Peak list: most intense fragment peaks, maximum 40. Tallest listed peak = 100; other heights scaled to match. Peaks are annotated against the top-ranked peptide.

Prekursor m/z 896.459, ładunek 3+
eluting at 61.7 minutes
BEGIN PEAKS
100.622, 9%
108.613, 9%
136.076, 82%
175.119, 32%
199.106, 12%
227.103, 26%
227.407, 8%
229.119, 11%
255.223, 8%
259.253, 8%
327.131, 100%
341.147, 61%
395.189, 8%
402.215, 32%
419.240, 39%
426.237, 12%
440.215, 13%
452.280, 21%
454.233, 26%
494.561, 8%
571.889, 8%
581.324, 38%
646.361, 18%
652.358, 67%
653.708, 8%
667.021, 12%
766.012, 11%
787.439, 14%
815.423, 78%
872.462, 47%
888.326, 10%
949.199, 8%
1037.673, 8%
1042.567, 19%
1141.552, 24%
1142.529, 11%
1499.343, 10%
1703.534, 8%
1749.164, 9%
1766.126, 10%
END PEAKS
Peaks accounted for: y(1) (175.119) | y(3) (419.240) | y(5) (646.361) | y(7) (872.462) | y(9) (1042.567) | b(1) (452.280) | b(2) (581.324) | b(3) (652.358) | b(4) (815.423) | b(7) (1141.552) | y(3)-NH3 (402.215) | a(4) (787.439) | int. PE-CO (199.106) | int. PE (227.103) | int. DL (229.119) | int. PND (327.131) | int. PEN (341.147) | int. PNDL (440.215) | int. LPEN (454.233) | immonium Y (136.076)
Peptide call: [iTRAQ8plex]-FEAYPNDLYVEGLPENIPFR
Confidence: 99%
PTMs: an iTRAQ 8-plex tag on the N-terminus | Chemical formula: C119[13C]7H183N28[15N]O36 | Explained intensity: 80% | Cleavages seen: 10 of 19 | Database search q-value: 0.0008

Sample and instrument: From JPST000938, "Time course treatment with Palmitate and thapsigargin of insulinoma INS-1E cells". The sample material stems from Rattus rattus. Recorded for this sample: material: INS-1E insulinoma cells; strain: INS-1E. Proteins were subjected to digestion with trypsin. Peptides were fragmented with HCD and the spectra were recorded on LTQ Orbitrap Velos.